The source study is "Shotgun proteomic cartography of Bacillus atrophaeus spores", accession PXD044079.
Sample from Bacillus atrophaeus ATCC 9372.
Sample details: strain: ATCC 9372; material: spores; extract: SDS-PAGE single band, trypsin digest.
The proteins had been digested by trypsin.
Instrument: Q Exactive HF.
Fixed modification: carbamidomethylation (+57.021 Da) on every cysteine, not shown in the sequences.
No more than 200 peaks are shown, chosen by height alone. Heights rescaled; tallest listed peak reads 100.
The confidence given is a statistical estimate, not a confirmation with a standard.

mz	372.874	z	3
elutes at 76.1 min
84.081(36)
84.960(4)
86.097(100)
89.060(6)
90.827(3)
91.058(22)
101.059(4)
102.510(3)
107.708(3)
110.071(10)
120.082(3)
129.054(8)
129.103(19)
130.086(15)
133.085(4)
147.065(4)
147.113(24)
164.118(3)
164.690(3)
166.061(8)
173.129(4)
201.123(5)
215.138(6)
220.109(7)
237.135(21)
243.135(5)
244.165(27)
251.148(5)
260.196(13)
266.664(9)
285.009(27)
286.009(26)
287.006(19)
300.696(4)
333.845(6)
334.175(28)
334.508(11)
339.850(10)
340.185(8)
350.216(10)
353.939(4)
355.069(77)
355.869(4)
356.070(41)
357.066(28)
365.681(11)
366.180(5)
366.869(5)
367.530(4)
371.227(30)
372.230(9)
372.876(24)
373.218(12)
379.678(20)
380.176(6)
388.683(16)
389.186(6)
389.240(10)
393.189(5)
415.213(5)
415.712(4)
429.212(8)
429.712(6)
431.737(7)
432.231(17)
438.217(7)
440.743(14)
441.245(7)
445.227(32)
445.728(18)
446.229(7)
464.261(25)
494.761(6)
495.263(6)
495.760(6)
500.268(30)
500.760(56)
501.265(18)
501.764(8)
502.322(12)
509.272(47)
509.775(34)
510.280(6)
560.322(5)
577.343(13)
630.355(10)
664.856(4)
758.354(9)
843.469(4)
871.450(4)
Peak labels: {"84.08": "imm K-NH3", "86.10": "imm L/I", "110.07": "imm H", "129.10": "y1-H2O", "130.09": "y1-NH3", "147.11": "y1", "237.14": "b2", "251.15": "int HI", "260.20": "y2", "339.85": "y8+++", "340.19": "y8+++ isotope", "350.22": "b3", "366.87": "p-H2O+++", "372.88": "p+++", "429.21": "b7++", "429.71": "b7++ isotope", "431.74": "y7-H2O++", "432.23": "y7-NH3++", "440.74": "y7++", "441.25": "y7++ isotope", "464.26": "b4", "500.27": "y8-H2O++", "500.76": "y8-NH3++", "501.27": "y8-NH3++ isotope", "501.76": "y8-NH3++ 2nd isotope", "509.27": "y8++", "509.78": "y8++ isotope", "510.28": "y8++ 2nd isotope", "560.32": "b5-NH3", "577.34": "b5"}
Putative peptide: VHINILEIK and a calcium ion in place of two protons (+37.947 Da), position not fixed by the fragments
Probability: 0.90
Protein match: Small ribosomal subunit protein uS3 (rpsC, A0ABM5M3U0); Measured neutral mass: 1115.600 Da